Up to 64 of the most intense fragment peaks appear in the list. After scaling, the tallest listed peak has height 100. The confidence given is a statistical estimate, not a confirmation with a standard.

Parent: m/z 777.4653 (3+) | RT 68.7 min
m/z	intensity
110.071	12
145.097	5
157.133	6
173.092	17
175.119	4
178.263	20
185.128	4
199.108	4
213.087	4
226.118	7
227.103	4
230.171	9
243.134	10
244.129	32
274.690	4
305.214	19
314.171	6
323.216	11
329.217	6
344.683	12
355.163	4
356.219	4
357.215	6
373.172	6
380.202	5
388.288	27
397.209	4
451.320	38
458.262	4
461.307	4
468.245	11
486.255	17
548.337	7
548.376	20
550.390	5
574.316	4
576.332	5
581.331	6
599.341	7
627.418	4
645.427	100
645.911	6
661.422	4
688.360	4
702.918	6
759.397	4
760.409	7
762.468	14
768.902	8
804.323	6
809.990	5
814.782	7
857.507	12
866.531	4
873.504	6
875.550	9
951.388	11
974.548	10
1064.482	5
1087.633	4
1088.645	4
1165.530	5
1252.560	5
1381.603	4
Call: TAAIEIITLDK[+304.2071]PDPPK[+304.2071] (high)
Mods: a TMTpro tag on K11 and a TMTpro tag on K16 | Error: -0.6 ppm | Explained intensity: 63% | Bonds covered: 11 of 15 | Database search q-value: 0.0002
Peak labels:
* 145.097 = a2
* 157.133 = internal-AI-CO
* 173.092 = b2
* 185.128 = internal-AI
* 213.087 = internal-PD
* 226.118 = b3-H2O
* 243.134 = internal-IE
* 244.129 = b3
* 274.690 = y2++
* 305.214 = whole tag
* 314.171 = internal-AIE
* 323.216 = y3++
* 329.217 = a4
* 356.219 = internal-IEI
* 357.215 = b4
* 451.320 = y1
* 458.262 = a5
* 468.245 = b5-H2O
* 486.255 = b5
* 548.337 = internal-DK[+304.2071]
* 548.376 = y2
* 581.331 = b6-H2O
* 599.341 = b6
* 627.418 = y3-H2O
* 645.427 = y3
* 661.422 = internal-LDK[+304.2071]
* 702.918 = y7++
* 762.468 = internal-TLDK[+304.2071]
* 809.990 = y9++
* 857.507 = y5
* 866.531 = y10++

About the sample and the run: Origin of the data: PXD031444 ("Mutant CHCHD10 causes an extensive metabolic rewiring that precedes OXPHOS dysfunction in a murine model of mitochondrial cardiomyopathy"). Source organism: Mus musculus. Sample details: material: heart. Protease used: trypsin. Spectra from Orbitrap Fusion Lumos, fragmentation method HCD.